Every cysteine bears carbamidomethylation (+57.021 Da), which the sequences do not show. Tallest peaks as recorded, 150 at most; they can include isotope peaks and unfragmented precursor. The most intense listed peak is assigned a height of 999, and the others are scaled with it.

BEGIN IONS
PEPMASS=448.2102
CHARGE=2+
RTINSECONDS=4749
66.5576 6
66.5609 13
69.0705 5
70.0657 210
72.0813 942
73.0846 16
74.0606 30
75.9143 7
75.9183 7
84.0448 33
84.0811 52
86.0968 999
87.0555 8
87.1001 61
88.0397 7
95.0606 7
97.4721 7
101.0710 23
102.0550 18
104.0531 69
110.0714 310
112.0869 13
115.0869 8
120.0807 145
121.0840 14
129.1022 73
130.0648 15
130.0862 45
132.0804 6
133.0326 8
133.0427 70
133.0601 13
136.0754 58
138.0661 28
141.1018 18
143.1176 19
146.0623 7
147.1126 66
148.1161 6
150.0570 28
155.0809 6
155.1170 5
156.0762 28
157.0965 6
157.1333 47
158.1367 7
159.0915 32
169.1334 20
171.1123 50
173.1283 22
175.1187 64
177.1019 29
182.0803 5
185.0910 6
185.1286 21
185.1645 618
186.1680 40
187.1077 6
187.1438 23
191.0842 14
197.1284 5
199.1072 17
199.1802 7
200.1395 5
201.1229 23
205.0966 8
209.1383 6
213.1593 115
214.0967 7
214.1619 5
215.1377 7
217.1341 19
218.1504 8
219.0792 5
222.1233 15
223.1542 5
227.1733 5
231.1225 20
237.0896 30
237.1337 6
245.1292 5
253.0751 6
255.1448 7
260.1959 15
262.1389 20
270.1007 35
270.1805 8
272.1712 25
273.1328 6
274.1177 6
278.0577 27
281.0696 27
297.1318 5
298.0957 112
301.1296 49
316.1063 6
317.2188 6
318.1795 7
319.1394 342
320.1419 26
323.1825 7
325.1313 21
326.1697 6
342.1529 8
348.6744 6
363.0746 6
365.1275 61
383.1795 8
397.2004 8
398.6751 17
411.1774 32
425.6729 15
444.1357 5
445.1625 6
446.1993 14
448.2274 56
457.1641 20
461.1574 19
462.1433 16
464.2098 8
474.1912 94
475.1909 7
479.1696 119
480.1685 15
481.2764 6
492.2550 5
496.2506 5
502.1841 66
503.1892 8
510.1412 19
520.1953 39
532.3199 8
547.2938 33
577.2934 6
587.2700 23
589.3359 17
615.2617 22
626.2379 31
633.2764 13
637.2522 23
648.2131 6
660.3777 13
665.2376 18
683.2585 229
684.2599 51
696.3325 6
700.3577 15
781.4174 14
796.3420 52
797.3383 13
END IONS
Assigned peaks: 72.0813 [immonium V] | 73.0846 [immonium V isotope] | 86.0968 [immonium L/I] | 87.0555 [immonium N] | 87.1001 [immonium L/I isotope] | 120.0807 [immonium F] | 121.0840 [immonium F isotope] | 133.0427 [immonium C(cam)] | 143.1176 [internal LG-CO] | 159.0915 [immonium W] | 171.1123 [internal LG] | 185.1645 [a2] | 186.1680 [a2 isotope] | 213.1593 [b2] | 214.1619 [b2 isotope] | 270.1805 [b3] | 319.1394 [internal GNF] | 320.1419 [internal GNF isotope] | 365.1275 [y2] | 626.2379 [y4] | 683.2585 [y5] | 684.2599 [y5 isotope] | 796.3420 [y6] | 797.3383 [y6 isotope]
Peptide candidates:
#1 VLGNFWC, 70%
#2 VLGFNWC, 15%
Precursor neutral mass: 894.406 Da

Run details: The specimen is from Mus musculus. Sample details: genotype: wild type. Protein cleavage by trypsin. Instrument: Q Exactive Plus, HCD.